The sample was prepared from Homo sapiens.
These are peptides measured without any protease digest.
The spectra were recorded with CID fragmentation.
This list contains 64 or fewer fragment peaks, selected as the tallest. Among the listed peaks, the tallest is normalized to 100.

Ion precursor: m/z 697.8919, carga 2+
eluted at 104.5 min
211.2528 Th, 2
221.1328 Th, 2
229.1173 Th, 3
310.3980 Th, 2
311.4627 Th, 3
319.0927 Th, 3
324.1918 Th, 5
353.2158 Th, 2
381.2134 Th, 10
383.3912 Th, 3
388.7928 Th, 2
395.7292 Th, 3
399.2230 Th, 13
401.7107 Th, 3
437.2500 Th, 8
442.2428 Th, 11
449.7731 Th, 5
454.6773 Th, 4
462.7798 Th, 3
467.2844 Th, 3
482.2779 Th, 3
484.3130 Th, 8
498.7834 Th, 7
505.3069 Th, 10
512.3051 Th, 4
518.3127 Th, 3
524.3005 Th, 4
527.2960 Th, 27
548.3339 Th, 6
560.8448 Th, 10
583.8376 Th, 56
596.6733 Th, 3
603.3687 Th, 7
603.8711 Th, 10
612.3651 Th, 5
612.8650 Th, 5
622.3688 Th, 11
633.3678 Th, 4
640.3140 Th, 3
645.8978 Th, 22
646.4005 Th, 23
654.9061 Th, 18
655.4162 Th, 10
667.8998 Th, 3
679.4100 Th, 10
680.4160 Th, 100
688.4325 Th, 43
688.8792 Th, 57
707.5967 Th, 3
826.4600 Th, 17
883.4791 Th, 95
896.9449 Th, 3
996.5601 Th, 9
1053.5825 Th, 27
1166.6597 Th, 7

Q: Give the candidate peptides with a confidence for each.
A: EVIGIGGFGKVYR, confident, 99%

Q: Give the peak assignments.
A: b2 = 229.1173, b3-H2O = 324.1918, b4-H2O = 381.2134, b4 = 399.2230, y3 = 437.2500, y8++ = 442.2428, a5 = 484.3130, y9++ = 498.7834, b5 = 512.3051, y10++ = 527.2960, y11++ = 583.8376, y5 = 622.3688, y12++ = 633.3678, precursor-H2O++ = 688.8792, y7 = 826.4600, y8 = 883.4791, y9 = 996.5601, y10 = 1053.5825, y11 = 1166.6597

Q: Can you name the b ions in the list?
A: b2, b4 and b5.

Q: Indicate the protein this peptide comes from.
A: Mitogen-activated protein kinase kinase kinase 11 (MAP3K11, Q16584), residues 121 to 133.

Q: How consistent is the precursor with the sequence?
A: theoretical_mz=697.8932; error=-1.8 ppm.

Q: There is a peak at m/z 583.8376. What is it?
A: The ion at m/z 583.8376 is y11++, corresponding to the last 11 residues (IGIGGFGKVYR), charge 2+.